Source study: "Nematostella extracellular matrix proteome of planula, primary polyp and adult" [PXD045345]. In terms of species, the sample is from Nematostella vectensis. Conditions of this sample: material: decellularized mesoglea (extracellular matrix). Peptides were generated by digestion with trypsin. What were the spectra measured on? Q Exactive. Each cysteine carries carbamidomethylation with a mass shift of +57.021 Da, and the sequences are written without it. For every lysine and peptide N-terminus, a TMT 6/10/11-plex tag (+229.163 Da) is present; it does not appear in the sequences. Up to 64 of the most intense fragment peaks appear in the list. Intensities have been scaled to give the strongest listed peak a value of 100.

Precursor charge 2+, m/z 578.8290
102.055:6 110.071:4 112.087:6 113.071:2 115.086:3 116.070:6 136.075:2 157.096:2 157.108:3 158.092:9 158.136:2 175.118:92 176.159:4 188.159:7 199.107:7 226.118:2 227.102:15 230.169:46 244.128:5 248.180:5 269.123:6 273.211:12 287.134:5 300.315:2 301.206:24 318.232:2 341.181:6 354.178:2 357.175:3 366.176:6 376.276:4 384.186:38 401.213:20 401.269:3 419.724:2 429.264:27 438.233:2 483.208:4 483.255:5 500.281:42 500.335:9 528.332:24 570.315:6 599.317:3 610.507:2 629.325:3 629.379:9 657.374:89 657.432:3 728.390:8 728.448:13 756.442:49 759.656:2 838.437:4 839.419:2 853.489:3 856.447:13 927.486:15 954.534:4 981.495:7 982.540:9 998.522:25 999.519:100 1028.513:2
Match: AQVEVPER
Reliability: near certain, 99%
Not ruled out: none found
Elemental formula: C47[13C]4H86N13[15N]O16 | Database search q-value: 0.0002 | Protein match: Tudor domain-containing protein (NEMVEDRAFT_v1g246510, A7SP53) | Protein positions: 2918-2925 | Protein's organism: Nematostella vectensis | Observed mass: 1155.643 Da | Order not shown by the fragments: none
Interpreted peaks: 102.06: imm E; 112.09: imm R-NH3; 157.11: y1-H2O; 158.09: y1-NH3; 175.12: y1; 199.11: PE-CO internal; 227.10: PE internal; 230.17: cleaved tag; 273.21: a1; 287.13: y2-NH3; 301.21: b1; 357.18: QVE internal; 384.19: y3-NH3; 401.21: y3; 401.27: a2; 419.72: y7-H2O²⁺; 429.26: b2; 483.26: y4-NH3; 500.28: y4; 500.34: a3; 528.33: b3; 570.32: parent-NH3²⁺; 629.33: y5; 629.38: a4; 657.37: b4; 728.39: y6; 728.45: a5; 756.44: b5; 838.44: y7-H2O; 839.42: y7-NH3; 853.49: b6; 856.45: y7; 982.54: b7